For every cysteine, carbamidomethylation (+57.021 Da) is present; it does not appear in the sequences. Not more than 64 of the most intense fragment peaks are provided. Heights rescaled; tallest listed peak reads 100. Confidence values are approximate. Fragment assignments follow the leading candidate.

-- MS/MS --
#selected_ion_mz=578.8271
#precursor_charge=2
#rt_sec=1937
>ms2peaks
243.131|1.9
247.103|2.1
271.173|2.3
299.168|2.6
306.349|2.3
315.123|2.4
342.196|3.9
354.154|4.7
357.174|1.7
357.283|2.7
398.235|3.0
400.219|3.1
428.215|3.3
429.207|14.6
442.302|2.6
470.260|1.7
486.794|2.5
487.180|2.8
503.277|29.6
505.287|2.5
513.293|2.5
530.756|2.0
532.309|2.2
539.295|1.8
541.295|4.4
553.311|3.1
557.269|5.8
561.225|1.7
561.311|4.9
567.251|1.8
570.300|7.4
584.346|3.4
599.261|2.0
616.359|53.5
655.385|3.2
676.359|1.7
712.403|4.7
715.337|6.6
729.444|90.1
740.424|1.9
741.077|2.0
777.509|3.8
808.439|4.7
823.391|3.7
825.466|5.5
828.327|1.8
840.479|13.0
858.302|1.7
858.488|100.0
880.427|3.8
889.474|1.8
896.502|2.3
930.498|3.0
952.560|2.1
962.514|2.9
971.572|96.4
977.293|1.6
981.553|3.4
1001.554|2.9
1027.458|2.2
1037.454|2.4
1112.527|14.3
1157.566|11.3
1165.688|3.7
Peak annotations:
m/z 243.13: internal LE
m/z 271.17: a3
m/z 299.17: b3
m/z 357.17: internal LDQ
m/z 400.22: a4
m/z 428.22: b4
m/z 470.26: internal ILDQ
m/z 503.28: y4
m/z 541.30: b5
m/z 616.36: y5
m/z 729.44: y6
m/z 840.48: y7-H2O
m/z 858.49: y7
m/z 880.43: b8-NH3
m/z 971.57: y8
Match: GQLEILDQLK, probability 0.99
Molecular formula: C51H89N13O17
Explained intensity: 69%
Source protein: Methylthioribose-1-phosphate isomerase (MRI1, A0A9W4URF0)
Taxon: Periconia digitata

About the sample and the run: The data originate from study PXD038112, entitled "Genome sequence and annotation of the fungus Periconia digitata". The biological source of the sample is Periconia digitata. Proteomic data were generated to support genome annotation of the fungus Periconia digitata, grown in several liquid media. Mycelium proteins were extracted sequentially with different buffers and analysed by LC-MS/MS. Sample details: strain: Y3 (CNCM I-4278); material: mycelium. The digest was prepared with trypsin. Instrument used: timsTOF Pro.